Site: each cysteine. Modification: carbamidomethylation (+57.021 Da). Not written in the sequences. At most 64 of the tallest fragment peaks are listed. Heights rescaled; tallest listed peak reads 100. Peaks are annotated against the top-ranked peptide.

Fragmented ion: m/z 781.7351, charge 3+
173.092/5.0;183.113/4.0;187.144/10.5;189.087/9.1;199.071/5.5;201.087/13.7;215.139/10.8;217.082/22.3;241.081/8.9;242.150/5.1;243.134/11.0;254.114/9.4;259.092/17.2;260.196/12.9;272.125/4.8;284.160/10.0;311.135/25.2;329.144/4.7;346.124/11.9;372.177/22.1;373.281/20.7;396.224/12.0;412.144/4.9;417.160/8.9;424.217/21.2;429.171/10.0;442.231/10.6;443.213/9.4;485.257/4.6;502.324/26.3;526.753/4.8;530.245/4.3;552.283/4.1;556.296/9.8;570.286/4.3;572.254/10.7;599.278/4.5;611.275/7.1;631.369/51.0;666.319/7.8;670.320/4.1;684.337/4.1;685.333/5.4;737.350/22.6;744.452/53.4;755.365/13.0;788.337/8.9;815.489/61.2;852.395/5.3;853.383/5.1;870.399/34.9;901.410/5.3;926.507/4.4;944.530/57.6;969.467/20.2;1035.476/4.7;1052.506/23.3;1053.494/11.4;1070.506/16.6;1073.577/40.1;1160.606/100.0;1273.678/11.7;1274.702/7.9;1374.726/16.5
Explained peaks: 260.196 -> y2; 373.281 -> y3; 187.144 -> y3^2+; 502.324 -> y4; 631.369 -> y5; 744.452 -> y6; 815.489 -> y7; 944.530 -> y8; 1073.577 -> y9; 1160.606 -> y10; 1273.678 -> y11; 1374.726 -> y12; 201.087 -> b2; 272.125 -> b3; 329.144 -> b4; 442.231 -> b5; 570.286 -> b6; 684.337 -> b7; 755.365 -> b8; 870.399 -> b9; 969.467 -> b10; 1070.506 -> b11; 926.507 -> y8-H2O; 254.114 -> b3-H2O; 311.135 -> b4-H2O; 424.217 -> b5-H2O; 552.283 -> b6-H2O; 666.319 -> b7-H2O; 737.350 -> b8-H2O; 852.395 -> b9-H2O; 853.383 -> b9-NH3; 1052.506 -> b11-H2O; 1053.494 -> b11-NH3; 173.092 -> a2; 189.087 -> int(SE-CO); 199.071 -> int(SE-H2O); 215.139 -> int(TL); 217.082 -> int(SE); 241.081 -> int(EE-H2O); 242.150 -> int(LQ); 243.134 -> int(IE); 259.092 -> int(EE); 346.124 -> int(SEE); 372.177 -> int(IEE); 417.160 -> int(SEEA); 429.171 -> int(QNAD); 443.213 -> int(EEAI); 485.257 -> int(IEEL)
Leading candidate: EAAGLQNADVTLSEEAIEELIK - near certain
Modified residues: none
Chemical formula: C100H167N25O39
Calculated monoisotopic mass: 2342.1853 Da
Mass error: -0.8 ppm
Matched intensity: 89%
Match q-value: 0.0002
Protein's organism: Verticillium dahliae
Precursor neutral mass: 2342.183 Da
Stretches of unproven order: E1-A2, I21-K22

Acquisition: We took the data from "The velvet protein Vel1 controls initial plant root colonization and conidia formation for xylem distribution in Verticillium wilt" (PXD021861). Sample source (organism): Verticillium dahliae JR2. The protein sample was treated with trypsin for digestion. Instrument | Q Exactive HF. Where isotope peaks gave a fragment's charge, it was converted to its singly charged m/z.